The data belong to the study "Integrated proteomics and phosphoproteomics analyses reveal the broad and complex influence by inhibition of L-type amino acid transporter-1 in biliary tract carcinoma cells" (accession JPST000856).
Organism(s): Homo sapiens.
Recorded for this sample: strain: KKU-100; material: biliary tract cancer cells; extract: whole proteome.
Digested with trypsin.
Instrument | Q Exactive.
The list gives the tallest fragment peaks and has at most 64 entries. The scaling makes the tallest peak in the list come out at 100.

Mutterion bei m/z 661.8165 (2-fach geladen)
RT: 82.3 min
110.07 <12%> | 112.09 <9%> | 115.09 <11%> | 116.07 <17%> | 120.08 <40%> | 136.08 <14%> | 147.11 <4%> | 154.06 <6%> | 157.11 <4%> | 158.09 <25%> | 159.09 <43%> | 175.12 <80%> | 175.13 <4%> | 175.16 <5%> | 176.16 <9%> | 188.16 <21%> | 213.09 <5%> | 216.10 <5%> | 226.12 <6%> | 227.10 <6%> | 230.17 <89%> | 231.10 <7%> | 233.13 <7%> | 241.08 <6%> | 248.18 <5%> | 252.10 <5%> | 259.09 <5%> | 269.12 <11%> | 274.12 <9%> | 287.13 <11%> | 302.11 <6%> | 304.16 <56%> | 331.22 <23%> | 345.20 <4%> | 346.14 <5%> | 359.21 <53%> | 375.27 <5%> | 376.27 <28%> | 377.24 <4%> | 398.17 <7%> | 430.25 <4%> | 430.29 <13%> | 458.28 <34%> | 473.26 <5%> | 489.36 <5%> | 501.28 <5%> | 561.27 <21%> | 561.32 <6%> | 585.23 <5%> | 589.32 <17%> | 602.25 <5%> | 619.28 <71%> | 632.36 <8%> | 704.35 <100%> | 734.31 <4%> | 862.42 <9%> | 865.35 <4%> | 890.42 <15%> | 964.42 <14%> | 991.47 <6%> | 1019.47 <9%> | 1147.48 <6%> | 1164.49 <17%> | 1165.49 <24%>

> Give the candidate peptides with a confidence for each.
(tmt)-EVMDWEER (0.99)

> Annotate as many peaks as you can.
- 112.09: imm R-NH3
- 157.11: y1-H2O
- 158.09: y1-NH3
- 159.09: imm W
- 175.12: y1
- 230.17: tag ion
- 231.10: int. EE-CO
- 241.08: int. EE-H2O
- 259.09: int. EE
- 274.12: int. DW-CO
- 287.13: y2-NH3
- 302.11: int. DW
- 304.16: y2
- 331.22: a1
- 346.14: int. VMD
- 359.21: b1
- 430.29: a2
- 458.28: b2
- 561.32: a3
- 589.32: b3
- 602.25: y4-NH3
- 619.28: y4
- 704.35: b4
- 734.31: y5
- 865.35: y6
- 890.42: b5
- 964.42: y7
- 991.47: a6
- 1019.47: b6

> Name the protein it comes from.
Mitogen-activated protein kinase 9 (MAPK9, P45984), residues 359 to 366.